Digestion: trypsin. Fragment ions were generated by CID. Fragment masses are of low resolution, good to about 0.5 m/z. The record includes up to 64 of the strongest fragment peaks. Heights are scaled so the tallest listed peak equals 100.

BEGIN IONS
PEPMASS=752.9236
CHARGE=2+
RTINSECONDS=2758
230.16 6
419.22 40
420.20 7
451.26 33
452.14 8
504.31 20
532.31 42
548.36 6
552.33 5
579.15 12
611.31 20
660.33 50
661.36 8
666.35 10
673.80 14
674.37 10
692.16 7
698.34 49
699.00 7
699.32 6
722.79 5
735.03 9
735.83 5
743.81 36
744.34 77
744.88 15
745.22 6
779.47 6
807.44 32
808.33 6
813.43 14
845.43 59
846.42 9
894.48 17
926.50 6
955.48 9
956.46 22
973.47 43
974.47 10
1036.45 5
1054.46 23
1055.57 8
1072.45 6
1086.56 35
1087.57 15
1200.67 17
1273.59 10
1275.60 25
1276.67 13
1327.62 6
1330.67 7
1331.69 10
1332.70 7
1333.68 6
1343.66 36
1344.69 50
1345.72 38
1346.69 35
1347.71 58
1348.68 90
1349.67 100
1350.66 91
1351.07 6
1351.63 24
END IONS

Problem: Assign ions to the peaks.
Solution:
451.26	y(1)
611.31	y(2)
698.34	y(3)
845.43	y(4)
973.47	y(5)
1086.56	y(6)
419.22	b(1)
532.31	b(2)
660.33	b(3)
807.44	b(4)
894.48	b(5)
1054.46	b(6)
955.48	y(5)-H2O
956.46	y(5)-NH3
1036.45	b(6)-H2O
504.31	a(2)
779.47	a(4)
744.34	precursor-H2O++
420.20	b(1) iso1
452.14	y(1) iso1
661.36	b(3) iso1
808.33	b(4) iso1
846.42	y(4) iso1
974.47	y(5) iso1
1055.57	b(6) iso1
1087.57	y(6) iso1

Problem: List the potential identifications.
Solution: {"[+304.2071]-NIQFSC[+57.0215]K[+304.2071]": "very high, 99%"}

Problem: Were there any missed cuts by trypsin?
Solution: No, none.

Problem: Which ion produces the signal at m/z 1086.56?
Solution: m/z 1086.56 is due to y(6), that is, the last 6 residues (IQFSCK), charge 1+.

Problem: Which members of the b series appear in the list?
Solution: b1, b2, b3, b4, b5 and b6.